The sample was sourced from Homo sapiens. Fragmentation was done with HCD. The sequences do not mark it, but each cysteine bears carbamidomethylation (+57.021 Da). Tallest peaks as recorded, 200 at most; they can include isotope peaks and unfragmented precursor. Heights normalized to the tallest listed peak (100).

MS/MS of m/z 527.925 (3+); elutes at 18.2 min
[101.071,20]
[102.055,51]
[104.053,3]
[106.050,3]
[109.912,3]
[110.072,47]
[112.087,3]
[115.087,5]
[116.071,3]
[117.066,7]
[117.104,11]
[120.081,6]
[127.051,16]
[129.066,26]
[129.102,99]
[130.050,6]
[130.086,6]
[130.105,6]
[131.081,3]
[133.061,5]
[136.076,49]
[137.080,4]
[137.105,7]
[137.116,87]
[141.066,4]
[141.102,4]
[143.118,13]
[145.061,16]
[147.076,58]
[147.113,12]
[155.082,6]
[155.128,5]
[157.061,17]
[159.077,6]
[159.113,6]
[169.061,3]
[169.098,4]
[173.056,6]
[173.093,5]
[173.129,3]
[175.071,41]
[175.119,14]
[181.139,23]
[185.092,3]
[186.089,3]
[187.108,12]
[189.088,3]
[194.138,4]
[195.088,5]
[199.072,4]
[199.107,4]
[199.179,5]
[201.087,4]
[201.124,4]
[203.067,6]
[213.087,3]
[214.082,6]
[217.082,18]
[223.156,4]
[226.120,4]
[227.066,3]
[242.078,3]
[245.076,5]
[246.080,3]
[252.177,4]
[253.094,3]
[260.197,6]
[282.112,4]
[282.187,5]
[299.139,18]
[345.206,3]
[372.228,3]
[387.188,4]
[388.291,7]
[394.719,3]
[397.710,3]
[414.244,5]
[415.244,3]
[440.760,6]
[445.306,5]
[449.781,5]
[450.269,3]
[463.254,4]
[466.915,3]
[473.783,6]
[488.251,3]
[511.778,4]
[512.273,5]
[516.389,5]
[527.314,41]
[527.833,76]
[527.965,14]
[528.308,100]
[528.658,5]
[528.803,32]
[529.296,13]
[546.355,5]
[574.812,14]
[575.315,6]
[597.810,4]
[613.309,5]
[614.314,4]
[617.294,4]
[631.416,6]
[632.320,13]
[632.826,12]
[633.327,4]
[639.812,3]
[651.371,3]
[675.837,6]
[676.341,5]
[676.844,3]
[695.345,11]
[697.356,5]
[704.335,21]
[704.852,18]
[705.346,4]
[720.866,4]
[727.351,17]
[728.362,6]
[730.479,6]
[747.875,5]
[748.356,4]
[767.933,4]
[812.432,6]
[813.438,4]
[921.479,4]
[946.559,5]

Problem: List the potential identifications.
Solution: SSGSDSDSEVDKKLK
Estimated confidence: 99%
Not ruled out: none found

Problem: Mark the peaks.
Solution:
- y1, 147.11
- y2, 260.20
- y3, 388.29
- y4, 516.39
- y5, 631.42
- y6, 730.48
- y8, 946.56
- y8++, 473.78
- y10++, 574.81
- y11++, 632.32
- y12++, 675.84
- y14++, 747.88
- b2, 175.07
- y1-H2O, 129.10
- y1-NH3, 130.09
- y13-H2O++, 695.35
- b2-H2O, 157.06
- b3-H2O, 214.08
- a2, 147.08
- immonium E, 102.06
- y1-H2O isotope, 130.11
- y10++ isotope, 575.32
- y11++ isotope, 632.83
- y11++ 2nd isotope, 633.33
- y12++ isotope, 676.34
- y12++ 2nd isotope, 676.84